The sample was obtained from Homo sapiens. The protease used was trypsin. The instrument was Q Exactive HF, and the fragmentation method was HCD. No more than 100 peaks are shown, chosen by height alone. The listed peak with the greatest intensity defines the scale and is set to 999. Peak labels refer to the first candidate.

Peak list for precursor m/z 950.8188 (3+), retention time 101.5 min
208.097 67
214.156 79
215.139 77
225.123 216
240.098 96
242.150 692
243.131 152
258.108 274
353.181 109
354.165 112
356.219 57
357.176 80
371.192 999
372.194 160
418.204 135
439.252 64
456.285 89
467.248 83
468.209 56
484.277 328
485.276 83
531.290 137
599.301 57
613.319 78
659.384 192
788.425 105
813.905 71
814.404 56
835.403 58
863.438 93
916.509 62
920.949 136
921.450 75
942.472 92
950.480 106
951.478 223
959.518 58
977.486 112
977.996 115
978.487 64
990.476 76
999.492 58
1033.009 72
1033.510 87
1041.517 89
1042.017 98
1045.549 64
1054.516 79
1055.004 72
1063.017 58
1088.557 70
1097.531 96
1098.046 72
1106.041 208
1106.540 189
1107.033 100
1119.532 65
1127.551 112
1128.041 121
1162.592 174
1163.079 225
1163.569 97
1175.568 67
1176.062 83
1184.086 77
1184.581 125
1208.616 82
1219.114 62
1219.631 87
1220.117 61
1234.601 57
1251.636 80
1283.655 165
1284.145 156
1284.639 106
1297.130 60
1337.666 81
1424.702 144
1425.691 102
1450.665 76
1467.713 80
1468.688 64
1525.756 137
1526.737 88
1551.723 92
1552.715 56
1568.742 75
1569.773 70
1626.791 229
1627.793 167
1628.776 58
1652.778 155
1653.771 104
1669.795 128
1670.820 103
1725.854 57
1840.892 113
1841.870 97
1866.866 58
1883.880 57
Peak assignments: no ion series assigned
Peptide call: no confident match
Measured neutral mass: 2849.435 Da